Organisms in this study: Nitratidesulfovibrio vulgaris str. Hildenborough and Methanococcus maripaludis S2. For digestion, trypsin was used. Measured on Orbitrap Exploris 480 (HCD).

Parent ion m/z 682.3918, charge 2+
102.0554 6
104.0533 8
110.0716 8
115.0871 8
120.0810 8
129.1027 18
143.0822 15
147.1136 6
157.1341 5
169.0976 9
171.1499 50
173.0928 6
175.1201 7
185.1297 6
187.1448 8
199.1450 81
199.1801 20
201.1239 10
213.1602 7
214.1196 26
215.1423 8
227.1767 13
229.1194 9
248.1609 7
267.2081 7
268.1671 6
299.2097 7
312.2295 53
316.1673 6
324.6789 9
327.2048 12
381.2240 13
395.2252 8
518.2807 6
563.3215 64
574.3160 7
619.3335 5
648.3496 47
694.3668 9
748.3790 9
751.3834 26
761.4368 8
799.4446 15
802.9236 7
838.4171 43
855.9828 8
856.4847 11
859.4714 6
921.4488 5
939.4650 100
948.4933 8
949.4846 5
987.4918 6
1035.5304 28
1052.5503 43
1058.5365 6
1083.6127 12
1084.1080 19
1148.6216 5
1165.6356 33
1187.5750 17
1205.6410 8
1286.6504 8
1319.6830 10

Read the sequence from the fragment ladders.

The precursor ion (m/z 682.3918, charge 2+) has a neutral mass of 1362.769 Da.

y series, read from the C-terminus, beginning at water plus a proton (19.018):
y1 147.1136: +128.0958 = K
y2 248.1609: +101.0473 = T
y ion 563.3215: +315.1606 = an unresolved gap
y ion 694.3668: +131.0453 = M
y ion 751.3834: +57.0166 = G
y ion 838.4171: +87.0337 = S
y ion 939.4650: +101.0479 = T
y ion 1052.5503: +113.0853 = L/I
y ion 1165.6356: +113.0853 = L/I
Remaining mass between the last y ion and MH+: 198.14 = a gap consistent with V + V

For the b series, read from the N-terminus and start from a proton (1.007):
b2 199.1450: +198.1377 = a gap consistent with V + V
b3 312.2295: +113.0845 = L/I

From these steps alone: (198.1377 Da)LLTSGM(315.1606 Da)TK. L = Leu or Ile.

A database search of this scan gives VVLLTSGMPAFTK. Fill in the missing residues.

198.1377 Da is VV, whose residues add up to 198.137.
315.1606 Da is PAF, whose residues add up to 315.158.
Total: 1362.758 Da calculated, 1362.769 Da from the precursor.

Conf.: near certain
Peak labels:
104.0533	imm(M)
120.0810	imm(F)
129.1027	y1-H2O
147.1136	y1
169.0976	int(PA)
171.1499	a2
199.1450	b2
199.1801	int(LL-CO)
213.1602	int(VL)
227.1767	int(LL)
248.1609	y2
312.2295	b3
316.1673	int(PAF)
563.3215	y5
574.3160	y11-H2O++
694.3668	y6
751.3834	y7
838.4171	y8
921.4488	y9-H2O
939.4650	y9
1035.5304	y10-NH3
1052.5503	y10
1165.6356	y11
Further peaks fit a co-eluting peptide: TLEGRDFPAAEVIPFASAR [z=3] - y1 175.1201, b2 215.1423, y6 648.3496, y7 761.4368, b9 987.4918, b10 1058.5365, b11 1187.5750, b12 1286.6504